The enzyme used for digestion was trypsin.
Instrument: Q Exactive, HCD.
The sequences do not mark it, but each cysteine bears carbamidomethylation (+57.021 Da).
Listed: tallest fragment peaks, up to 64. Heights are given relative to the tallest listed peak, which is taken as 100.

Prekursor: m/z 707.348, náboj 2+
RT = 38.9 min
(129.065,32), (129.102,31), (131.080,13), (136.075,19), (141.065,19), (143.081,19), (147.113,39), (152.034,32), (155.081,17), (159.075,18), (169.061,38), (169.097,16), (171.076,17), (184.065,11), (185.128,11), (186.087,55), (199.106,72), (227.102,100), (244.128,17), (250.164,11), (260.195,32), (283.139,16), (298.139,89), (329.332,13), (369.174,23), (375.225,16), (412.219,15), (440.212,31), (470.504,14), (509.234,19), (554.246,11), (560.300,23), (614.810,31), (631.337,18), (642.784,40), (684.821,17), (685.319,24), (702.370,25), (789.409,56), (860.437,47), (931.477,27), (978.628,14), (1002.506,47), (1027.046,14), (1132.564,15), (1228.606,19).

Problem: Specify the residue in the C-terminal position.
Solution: K, that is, lysine.

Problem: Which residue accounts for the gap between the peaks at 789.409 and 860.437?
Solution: Gap: 71.028 | Match: alanine (A) | Residue mass: 71.037

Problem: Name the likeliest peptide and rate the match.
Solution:
- GQPEAAASAAGQDIK, probability 0.99

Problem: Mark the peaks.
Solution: 129.102 [y1-H2O], 147.113 [y1], 169.061 [b2-NH3], 186.087 [b2], 260.195 [y2], 283.139 [b3], 298.139 [PEA internal], 369.174 [PEAA internal], 375.225 [y3], 440.212 [PEAAA internal], 554.246 [b6], 560.300 [y5], 614.810 [y13(2+)], 631.337 [y6], 702.370 [y7], 789.409 [y8], 860.437 [y9], 931.477 [y10], 1002.506 [y11], 1228.606 [y13]

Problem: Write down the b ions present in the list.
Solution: b2, b3 and b6.

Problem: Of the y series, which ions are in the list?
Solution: y1, y2, y3, y5, y6, y7, y8, y9, y10, y11 and y13.

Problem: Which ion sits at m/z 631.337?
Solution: m/z 631.337 = y6; the last 6 residues (AGQDIK), charge 1+.

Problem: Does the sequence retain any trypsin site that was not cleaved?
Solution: None were missed.